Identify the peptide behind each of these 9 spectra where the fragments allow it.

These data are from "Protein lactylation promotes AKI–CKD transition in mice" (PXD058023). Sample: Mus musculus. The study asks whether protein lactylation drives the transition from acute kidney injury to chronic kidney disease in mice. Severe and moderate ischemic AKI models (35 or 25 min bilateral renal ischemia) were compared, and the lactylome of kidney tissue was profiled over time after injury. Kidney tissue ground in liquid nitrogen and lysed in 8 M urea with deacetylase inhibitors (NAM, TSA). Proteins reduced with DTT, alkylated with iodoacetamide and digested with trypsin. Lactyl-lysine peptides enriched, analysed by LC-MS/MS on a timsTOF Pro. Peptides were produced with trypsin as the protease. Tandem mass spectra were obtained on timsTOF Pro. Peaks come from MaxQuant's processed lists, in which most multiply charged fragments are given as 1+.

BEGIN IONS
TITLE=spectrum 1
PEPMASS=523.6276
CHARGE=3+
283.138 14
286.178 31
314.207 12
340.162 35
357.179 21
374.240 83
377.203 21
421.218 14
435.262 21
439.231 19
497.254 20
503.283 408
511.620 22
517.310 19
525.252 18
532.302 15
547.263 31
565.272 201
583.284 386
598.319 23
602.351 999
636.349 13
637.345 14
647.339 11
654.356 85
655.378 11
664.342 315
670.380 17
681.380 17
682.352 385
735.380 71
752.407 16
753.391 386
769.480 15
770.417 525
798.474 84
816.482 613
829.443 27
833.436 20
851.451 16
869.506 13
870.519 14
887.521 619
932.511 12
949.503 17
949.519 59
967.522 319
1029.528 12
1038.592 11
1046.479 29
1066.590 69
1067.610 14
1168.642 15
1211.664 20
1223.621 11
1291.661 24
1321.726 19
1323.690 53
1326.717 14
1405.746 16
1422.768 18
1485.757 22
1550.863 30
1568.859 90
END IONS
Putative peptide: THTVGSVAK[hydroxyisobutyryl]VEQVK (good)
Interpreted peaks: y5 = 602.35; y7 = 887.52; y6 = 816.48; y4 = 503.28; b8 = 753.39; b6 = 583.28; b7 = 682.35; b9 = 967.52; b7-H2O = 664.34; b6-H2O = 565.27; precursor = 1568.86; a7 = 654.36; y6-H2O = 798.47; y3 = 374.24; b8-H2O = 735.38; b10 = 1066.59; b12 = 1323.69; b3 = 340.16; int(AK[hydroxyisobutyryl]) = 286.18; b11++ = 598.32; y7-H2O++ = 435.26; b8++ = 377.20; int(VEQ) = 357.18; b4 = 439.23; b13 = 1422.77; b9-H2O = 949.50; b6-H2O++ = 283.14; b4-H2O = 421.22; y7-H2O = 869.51; int(K[hydroxyisobutyryl]V) = 314.21; a10 = 1038.59

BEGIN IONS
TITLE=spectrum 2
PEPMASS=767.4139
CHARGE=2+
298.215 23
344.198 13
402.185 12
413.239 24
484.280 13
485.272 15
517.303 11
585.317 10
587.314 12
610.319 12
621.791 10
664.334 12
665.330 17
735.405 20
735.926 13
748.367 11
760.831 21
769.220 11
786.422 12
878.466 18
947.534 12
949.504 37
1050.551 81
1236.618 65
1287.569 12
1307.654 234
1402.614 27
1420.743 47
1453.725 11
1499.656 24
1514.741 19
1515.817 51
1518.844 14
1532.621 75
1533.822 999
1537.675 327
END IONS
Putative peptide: ILADATAK[hydroxyisobutyryl]M[Oxidation]VEAAK (good)
Interpreted peaks: precursor = 1533.82; y12 = 1307.65; y9 = 1050.55; y11 = 1236.62; y13 = 1420.74; y8 = 949.50; b4 = 413.24; b3 = 298.22; y7 = 878.47; b5 = 484.28; y6 = 664.33; y5 = 517.30; b6 = 585.32

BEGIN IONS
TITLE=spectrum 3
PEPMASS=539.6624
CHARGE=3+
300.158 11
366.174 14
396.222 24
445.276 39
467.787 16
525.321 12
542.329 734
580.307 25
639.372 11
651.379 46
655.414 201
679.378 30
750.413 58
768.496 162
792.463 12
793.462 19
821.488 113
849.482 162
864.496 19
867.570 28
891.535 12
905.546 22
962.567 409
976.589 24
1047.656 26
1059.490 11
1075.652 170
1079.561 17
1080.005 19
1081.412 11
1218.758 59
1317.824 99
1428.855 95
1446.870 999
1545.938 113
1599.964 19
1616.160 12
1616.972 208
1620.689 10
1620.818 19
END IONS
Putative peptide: AVEVHK[hydroxyisobutyryl]VLLPGLQK (good)
Interpreted peaks: y12 = 1446.87; y5 = 542.33; b8 = 962.57; precursor = 1616.97; y6 = 655.41; b9 = 1075.65; y7 = 768.50; b7 = 849.48; y13 = 1545.94; a7 = 821.49; y11 = 1317.82; y12-H2O = 1428.86; y10 = 1218.76; b6 = 750.41; y4 = 445.28; y8 = 867.57; a9 = 1047.66; int(EVHK[hydroxyisobutyryl]) = 580.31; int(PGLQ) = 396.22; int(EVH) = 366.17; b3 = 300.16

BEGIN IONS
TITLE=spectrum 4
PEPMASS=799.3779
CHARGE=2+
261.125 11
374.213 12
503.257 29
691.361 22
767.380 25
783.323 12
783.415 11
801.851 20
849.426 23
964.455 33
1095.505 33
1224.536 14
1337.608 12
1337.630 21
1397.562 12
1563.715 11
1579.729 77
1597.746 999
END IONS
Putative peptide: LM[Oxidation]IEMDGTENK[hydroxyisobutyryl]SK (tentative)
Interpreted peaks: precursor = 1597.75; y8 = 964.46; y9 = 1095.51; b4 = 503.26; precursor-CH4SO++ = 767.38; y7 = 849.43; y5 = 691.36; y11 = 1337.63; y10 = 1224.54; b3 = 374.21; b2 = 261.13

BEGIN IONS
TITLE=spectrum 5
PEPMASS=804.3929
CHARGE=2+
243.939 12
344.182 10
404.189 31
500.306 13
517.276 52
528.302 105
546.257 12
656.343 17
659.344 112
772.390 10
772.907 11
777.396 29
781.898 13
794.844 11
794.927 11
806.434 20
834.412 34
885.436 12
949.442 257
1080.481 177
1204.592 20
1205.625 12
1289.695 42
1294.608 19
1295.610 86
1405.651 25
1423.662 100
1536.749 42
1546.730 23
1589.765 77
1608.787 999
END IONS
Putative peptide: AIEK[hydroxyisobutyryl]MN[Deamidated]GM[Oxidation]LLNDR (good)
Interpreted peaks: y8 = 949.44; y9 = 1080.48; b5 = 659.34; b4 = 528.30; y11 = 1423.66; y4 = 517.28; y12 = 1536.75; y7 = 834.41; y3 = 404.19; y6 = 777.40; y11-H2O = 1405.65; b10 = 1204.59; y10 = 1294.61; a4 = 500.31; b9++ = 546.26; precursor-CH4SO++ = 772.39; int(EK[hydroxyisobutyryl]) = 344.18

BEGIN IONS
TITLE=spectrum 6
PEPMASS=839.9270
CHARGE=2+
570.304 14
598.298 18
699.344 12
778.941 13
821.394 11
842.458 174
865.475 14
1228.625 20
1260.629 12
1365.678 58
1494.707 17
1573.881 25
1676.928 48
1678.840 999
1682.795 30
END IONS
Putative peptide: ALEHFTDLYDIK[Carboxymethyl]R (speculative)
Interpreted peaks: precursor = 1678.84; y10 = 1365.68; y9 = 1228.63; b5 = 598.30; y11 = 1494.71; a5 = 570.30; y6 = 865.48; b6 = 699.34

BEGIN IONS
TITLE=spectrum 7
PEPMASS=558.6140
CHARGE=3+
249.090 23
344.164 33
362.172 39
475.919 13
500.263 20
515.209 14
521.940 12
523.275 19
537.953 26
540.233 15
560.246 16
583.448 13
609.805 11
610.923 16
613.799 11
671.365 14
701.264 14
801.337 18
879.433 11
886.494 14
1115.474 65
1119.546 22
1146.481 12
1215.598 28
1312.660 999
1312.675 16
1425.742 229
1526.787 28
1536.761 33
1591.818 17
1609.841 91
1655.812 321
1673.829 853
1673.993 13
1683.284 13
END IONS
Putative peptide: M[Oxidation]TLPSENK[hydroxyisobutyryl]HVYPR (good)
Interpreted peaks: y10 = 1312.66; precursor = 1673.83; y11 = 1425.74; b3 = 362.17; b3-H2O = 344.16; y9 = 1215.60; y12 = 1526.79; b2 = 249.09; y7++ = 500.26; y5 = 671.37; y11+++ = 475.92

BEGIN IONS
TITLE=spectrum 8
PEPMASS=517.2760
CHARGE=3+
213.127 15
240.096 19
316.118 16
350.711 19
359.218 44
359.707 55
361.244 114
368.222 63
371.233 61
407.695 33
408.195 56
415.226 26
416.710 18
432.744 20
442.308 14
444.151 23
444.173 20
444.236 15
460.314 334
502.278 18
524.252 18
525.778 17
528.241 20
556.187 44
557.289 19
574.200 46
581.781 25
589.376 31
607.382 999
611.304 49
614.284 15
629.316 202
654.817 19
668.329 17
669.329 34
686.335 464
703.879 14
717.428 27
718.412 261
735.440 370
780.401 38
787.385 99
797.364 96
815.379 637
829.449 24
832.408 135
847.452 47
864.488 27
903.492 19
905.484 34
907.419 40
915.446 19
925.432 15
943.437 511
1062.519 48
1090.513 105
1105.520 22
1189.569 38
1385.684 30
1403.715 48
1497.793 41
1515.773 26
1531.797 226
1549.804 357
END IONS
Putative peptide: KLEEEGEQFVK[hydroxyisobutyryl]K (good)
Interpreted peaks: y4 = 607.38; b7 = 815.38; b8 = 943.44; b6 = 686.34; y5 = 735.44; precursor = 1549.80; y3 = 460.31; y5-NH3 = 718.41; b5 = 629.32; y2 = 361.24; b9 = 1090.51; a7 = 787.39; b7-H2O = 797.36; y5++ = 368.22; b3 = 371.23; b7++ = 408.20; y5-NH3++ = 359.71; b5-H2O = 611.30; b11 = 1403.72; y6-NH3 = 847.45; b10 = 1189.57; b11-H2O = 1385.68; y6 = 864.49; y9-NH3++ = 581.78; int(EGEQ) = 444.17; y6++ = 432.74; a8 = 915.45; y7-H2O = 903.49; y10++ = 654.82; b6-H2O = 668.33; y8++ = 525.78; b8-H2O = 925.43

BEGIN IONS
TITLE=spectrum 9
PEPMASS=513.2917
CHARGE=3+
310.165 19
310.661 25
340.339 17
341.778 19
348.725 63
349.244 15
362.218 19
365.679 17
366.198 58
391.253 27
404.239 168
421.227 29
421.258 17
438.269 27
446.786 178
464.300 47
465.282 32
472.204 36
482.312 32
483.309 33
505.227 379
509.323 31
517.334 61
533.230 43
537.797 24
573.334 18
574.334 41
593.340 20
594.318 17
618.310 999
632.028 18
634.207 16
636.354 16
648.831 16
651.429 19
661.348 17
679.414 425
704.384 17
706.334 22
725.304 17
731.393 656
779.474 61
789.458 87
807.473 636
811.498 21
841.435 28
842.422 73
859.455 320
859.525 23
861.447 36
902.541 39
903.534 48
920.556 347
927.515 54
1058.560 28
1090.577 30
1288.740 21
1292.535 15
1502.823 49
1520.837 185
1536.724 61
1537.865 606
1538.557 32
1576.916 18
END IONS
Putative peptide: LHTIK[hydroxyisobutyryl]QIIDQDK (tentative)
Interpreted peaks: y5 = 618.31; y6 = 731.39; b6 = 807.47; precursor = 1537.87; b5 = 679.41; y4 = 505.23; b7 = 920.56; y7 = 859.46; b6++ = 404.24; b6-H2O = 789.46; y7-NH3 = 842.42; a6 = 779.47; y6++ = 366.20; b7-NH3 = 903.53; b7-H2O = 902.54; int(IDQD) = 472.20; b4 = 465.28; y7-H2O++ = 421.23; y7-H2O = 841.44; y11-NH3++ = 704.38